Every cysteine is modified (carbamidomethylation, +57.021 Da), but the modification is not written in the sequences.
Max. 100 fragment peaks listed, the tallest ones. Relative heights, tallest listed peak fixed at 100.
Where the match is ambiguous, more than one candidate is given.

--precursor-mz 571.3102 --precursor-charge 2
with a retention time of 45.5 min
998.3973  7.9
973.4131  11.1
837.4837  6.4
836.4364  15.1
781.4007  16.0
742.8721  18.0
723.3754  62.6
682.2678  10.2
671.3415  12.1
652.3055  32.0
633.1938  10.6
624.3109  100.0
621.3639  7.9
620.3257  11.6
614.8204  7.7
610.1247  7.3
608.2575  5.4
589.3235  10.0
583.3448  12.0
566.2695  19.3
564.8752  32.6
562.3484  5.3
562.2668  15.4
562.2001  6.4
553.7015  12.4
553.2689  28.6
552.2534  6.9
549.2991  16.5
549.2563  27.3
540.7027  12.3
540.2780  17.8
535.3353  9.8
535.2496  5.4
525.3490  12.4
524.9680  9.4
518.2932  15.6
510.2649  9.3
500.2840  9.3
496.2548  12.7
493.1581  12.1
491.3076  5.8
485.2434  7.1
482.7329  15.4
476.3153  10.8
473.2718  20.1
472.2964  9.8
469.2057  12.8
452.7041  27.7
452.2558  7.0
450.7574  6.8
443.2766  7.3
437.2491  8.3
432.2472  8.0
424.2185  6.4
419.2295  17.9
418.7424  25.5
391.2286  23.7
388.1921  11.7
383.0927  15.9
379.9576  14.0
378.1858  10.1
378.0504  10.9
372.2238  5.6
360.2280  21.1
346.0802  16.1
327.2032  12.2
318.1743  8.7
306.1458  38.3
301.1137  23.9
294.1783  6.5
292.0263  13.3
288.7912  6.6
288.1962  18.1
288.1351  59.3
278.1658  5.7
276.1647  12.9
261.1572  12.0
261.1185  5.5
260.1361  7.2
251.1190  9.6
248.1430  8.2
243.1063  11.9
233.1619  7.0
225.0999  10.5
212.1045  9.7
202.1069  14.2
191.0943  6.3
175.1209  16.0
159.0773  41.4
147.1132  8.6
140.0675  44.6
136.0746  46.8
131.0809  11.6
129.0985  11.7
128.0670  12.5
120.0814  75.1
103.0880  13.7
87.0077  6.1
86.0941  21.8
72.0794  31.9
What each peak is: 175.1209 y1 +R; 276.1647 y2 +T; 496.2548 y4 +GY; 553.2689 y5 +G; 624.3109 y6 +A; 723.3754 y7 +V; 418.7424 y8^2+ +I; 159.0773 b2 +GT; 306.1458 b3 +F; 419.2295 b4 +I; 518.2932 b5 +V; 589.3235 b6 +A; 288.1351 b3-H2O; 500.2840 b5-H2O; 131.0809 a2; 360.2280 int FIV; 72.0794 V immonium; 86.0941 L/I immonium; 120.0814 F immonium; 136.0746 Y immonium
Candidate: GTFIVAGGYTR
Conf.: probable
Modifications: none
Molecular formula: C52H80N14O15
Error: +11.5 ppm
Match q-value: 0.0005
Order taken from the database: G1-T2, G8-Y9

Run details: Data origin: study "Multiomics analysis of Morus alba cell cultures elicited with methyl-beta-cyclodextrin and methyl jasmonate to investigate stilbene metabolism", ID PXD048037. The sample originates from Morus alba. Experimental condition: material: suspension culture cells; extract: total protein, phenol extraction, tryptic digest; time: 48 h. The peptides come from proteins digested with trypsin. The measurements used 6550 iFunnel Q-TOF LC/MS as the mass spectrometer and CID for fragmentation.